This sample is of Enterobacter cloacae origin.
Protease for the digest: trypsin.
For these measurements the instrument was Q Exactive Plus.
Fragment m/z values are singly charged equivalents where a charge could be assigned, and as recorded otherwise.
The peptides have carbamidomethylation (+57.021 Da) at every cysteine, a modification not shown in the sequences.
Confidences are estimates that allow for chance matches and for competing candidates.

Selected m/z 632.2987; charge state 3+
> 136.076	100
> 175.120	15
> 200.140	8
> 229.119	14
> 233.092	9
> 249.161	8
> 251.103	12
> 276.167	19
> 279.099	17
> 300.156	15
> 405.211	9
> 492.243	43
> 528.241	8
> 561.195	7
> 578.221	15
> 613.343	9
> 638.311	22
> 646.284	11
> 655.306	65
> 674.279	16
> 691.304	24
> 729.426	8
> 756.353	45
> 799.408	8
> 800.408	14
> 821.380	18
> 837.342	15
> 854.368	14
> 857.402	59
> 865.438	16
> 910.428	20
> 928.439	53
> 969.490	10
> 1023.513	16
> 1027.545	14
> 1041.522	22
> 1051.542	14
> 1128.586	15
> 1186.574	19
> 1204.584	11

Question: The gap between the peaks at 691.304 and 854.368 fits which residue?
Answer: Gap: 163.064 | Match: tyrosine (Y) | Residue mass: 163.063

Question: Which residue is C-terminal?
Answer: The residue is arginine (R).

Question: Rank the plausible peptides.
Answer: YDANNIYLATTYSETR
How sure: firm

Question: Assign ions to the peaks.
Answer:
ion	m/z
y1 +R	175.120
y2 +T	276.167
y3 +E	405.211
y4 +S	492.243
y5 +Y	655.306
y6 +T	756.353
y7 +T	857.402
y8 +A	928.439
y9 +L	1041.522
y10 +Y	1204.584
b2 +YD	279.099
b5 +ANN	578.221
b6 +I	691.304
b7 +Y	854.368
y8-H2O	910.428
y9-H2O	1023.513
y10-H2O	1186.574
b5-NH3	561.195
b6-NH3	674.279
b7-NH3	837.342
a2	251.103
imm(Y)	136.076

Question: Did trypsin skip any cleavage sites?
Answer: No site was missed.